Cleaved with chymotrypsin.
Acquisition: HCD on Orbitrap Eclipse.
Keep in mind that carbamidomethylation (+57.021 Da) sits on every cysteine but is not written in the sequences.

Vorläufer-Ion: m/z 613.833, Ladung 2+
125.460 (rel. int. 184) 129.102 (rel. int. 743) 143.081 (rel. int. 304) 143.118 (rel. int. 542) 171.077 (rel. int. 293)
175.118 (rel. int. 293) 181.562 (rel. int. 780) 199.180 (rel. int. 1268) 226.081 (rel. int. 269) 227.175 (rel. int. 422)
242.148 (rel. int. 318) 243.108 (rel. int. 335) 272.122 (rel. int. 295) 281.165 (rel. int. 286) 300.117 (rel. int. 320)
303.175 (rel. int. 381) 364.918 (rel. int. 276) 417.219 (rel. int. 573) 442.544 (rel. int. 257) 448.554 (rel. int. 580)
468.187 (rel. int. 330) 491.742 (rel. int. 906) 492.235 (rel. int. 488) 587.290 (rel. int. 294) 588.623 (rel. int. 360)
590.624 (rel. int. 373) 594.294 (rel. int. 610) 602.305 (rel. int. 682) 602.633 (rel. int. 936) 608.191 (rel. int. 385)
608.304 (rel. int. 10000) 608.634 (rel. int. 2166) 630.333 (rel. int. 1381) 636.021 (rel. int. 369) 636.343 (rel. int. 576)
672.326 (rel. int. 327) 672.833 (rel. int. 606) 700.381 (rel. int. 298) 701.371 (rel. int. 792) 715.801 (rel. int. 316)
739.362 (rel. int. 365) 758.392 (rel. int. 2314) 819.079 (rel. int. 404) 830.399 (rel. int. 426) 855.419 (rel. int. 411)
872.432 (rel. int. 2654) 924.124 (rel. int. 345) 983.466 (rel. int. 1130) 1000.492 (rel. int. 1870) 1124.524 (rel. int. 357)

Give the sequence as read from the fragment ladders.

The precursor has m/z 613.833 and charge 2+, which gives a neutral mass of 1225.651 Da.

y ions, from the C-terminus, starting at water plus a proton (19.018):
y1 175.118: +156.100 = R
y2 303.175: +128.057 = Q
y3 417.219: +114.044 = N
y5 630.333: +213.114 = a gap that fits G + R, or N + V (order open)
y6 701.371: +71.038 = A
y7 758.392: +57.021 = G
y8 872.432: +114.040 = N
y9 1000.492: +128.060 = Q
Step from the last y ion to MH+: 226.17 = a mass that would fit L/I + L/I

The steps fix <gap 226.17>QNGA<gap 213.114>NQR, where a mass stands for residues that they leave open.

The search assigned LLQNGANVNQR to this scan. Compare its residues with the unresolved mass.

LL weighs 226.168, for the gap of 226.17.
NV weighs 213.111, for the gap of 213.114.
The whole peptide comes to 1225.653 Da, against 1225.651 measured.

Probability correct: 99%
Peaks accounted for: 175.118 is y1+, 199.180 is a2+, 227.175 is b2+, 243.108 is int(NGA), 303.175 is y2+, 417.219 is y3+, 492.235 is y9-NH3++, 630.333 is y5+, 701.371 is y6+, 758.392 is y7+, 855.419 is y8-NH3+, 872.432 is y8+, 983.466 is y9-NH3+, 1000.492 is y9+